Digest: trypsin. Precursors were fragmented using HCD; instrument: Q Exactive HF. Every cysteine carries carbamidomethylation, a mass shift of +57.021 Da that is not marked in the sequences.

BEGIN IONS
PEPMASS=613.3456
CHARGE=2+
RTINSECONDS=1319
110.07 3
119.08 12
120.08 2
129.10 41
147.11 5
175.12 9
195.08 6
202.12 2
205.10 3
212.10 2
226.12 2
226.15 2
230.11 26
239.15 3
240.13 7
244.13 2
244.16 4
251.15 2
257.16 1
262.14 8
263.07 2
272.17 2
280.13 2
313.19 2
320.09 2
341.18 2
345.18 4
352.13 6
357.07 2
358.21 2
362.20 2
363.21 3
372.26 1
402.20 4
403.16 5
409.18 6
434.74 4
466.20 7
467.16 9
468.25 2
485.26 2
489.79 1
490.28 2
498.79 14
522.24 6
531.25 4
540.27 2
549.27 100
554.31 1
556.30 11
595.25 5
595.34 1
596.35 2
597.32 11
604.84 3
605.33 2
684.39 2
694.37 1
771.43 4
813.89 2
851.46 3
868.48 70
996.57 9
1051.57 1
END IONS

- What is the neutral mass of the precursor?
  Take the m/z, subtract 1.00728, multiply what remains by 2, and you get 1224.677 Da.

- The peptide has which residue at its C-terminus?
  Arginine, symbol R.

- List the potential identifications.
  TQKPSKPFHR
Match confidence: 99%

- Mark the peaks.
  110.07: imm H
120.08: imm F
175.12: y1+
202.12: a2+
212.10: b2-H2O+
230.11: b2+
313.19: int. KPS
341.18: b3-NH3+
358.21: b3+
434.74: y7++
489.79: y8-H2O++
490.28: y8-NH3++
498.79: y8++
554.31: y9-NH3++
556.30: y4+
684.39: y5+
694.37: int. PSKPFH
771.43: y6+
851.46: y7-NH3+
868.48: y7+
996.57: y8+
1051.57: b9+

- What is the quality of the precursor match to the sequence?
  The mass error is +3.2 ppm, as the calculated m/z is 613.3436.

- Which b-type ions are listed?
  b2, b3 and b9.

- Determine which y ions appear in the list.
  y1, y4, y5, y6, y7 and y8.